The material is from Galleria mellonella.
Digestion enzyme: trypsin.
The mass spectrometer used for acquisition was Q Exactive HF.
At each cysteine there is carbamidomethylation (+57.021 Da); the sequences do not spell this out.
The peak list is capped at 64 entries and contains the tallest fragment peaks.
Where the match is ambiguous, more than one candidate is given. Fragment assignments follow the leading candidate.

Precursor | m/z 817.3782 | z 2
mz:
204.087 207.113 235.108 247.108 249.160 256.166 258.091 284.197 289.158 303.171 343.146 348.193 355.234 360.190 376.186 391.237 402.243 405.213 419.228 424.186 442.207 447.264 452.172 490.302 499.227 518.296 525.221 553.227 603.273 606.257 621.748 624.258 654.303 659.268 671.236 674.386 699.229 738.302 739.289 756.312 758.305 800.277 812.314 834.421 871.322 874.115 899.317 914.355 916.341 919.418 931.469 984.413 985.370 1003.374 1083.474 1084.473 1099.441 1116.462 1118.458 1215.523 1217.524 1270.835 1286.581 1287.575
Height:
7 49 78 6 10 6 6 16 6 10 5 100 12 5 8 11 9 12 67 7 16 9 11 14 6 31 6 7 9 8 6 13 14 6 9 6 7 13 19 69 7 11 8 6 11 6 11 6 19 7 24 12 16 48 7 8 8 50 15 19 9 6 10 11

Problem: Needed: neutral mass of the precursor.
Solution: A neutral mass of 1632.742 Da follows from (m/z − 1.00728) × 2.

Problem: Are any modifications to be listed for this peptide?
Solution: None.

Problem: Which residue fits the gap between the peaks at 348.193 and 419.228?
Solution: It works out to 71.035, which fits alanine (A) (residue mass 71.037).

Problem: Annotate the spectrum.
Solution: y4 = 442.207 | y5 +G = 499.227 | y6 +C = 659.268 | y7 +P = 756.312 | y8 +C = 916.341 | y9 +S = 1003.374 | y10 +I = 1116.462 | y11 +V = 1215.523 | y12 +A = 1286.581 | b2 +AY = 235.108 | b3 +L = 348.193 | b4 +A = 419.228 | b5 +V = 518.296 | y7-H2O = 738.302 | y7-NH3 = 739.289 | y8-NH3 = 899.317 | y9-H2O = 985.370 | y10-NH3 = 1099.441 | a2 = 207.113 | a4 = 391.237 | a5 = 490.302 | internal CP = 258.091 | internal LAV = 284.197 | internal YLAV = 447.264 | internal PCGH = 452.172 | internal PCGHTA = 624.258 | y12+i = 1287.575

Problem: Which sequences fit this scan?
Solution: AYLAVISCPCGHTAN (very strong, 99%)

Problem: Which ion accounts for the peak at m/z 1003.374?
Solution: The ion y9 accounts for m/z 1003.374: the last 9 residues (SCPCGHTAN), charge 1+.

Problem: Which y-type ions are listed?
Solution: y4, y5, y6, y7, y8, y9, y10, y11 and y12.